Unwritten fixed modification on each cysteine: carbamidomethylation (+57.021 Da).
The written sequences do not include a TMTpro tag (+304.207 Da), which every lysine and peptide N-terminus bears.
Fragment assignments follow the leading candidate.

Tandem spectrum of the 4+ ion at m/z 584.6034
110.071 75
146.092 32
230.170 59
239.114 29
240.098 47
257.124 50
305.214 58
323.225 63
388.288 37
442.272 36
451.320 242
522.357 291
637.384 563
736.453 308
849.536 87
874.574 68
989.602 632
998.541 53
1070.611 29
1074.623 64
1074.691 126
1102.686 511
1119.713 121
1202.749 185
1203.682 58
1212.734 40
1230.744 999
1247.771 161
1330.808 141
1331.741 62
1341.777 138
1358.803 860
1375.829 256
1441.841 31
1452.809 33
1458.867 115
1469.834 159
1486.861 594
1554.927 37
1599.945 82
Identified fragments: y1 +K at 451.32, y2 +A at 522.36, y3 +D at 637.38, y4 +V at 736.45, y5 +L at 849.54, b1 +H at 442.27, b2 +K at 874.57, b3 +D at 989.60, b4 +L at 1102.69, b5 +Q at 1230.74, b6 +Q at 1358.80, b7 +Q at 1486.86, b8 +L at 1599.95, b5-18 at 1212.73, b6-17 at 1341.78, b7-17 at 1469.83, a4 at 1074.69, a5 at 1202.75, a6 at 1330.81, a7 at 1458.87, int QQ at 257.12, immonium H at 110.07, intact tag at 305.21
Putative peptide: HKDLQQQLVDAK - secure
Precursor error: +0.2 ppm
Bond coverage: 11 of 11
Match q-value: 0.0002
Measured neutral mass: 2334.384 Da
Order not fixed by the main ion series: none

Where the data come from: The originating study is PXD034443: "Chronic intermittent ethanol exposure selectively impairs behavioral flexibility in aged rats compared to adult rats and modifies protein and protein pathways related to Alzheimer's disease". Source species: Rattus norvegicus. Sample conditions: material: hippocampus; time: young adult (8 weeks old at start); tmt mix: ethanol gavage and water gavage rats; fraction: 7. The protease here was trypsin. MS instrument: Q Exactive HF.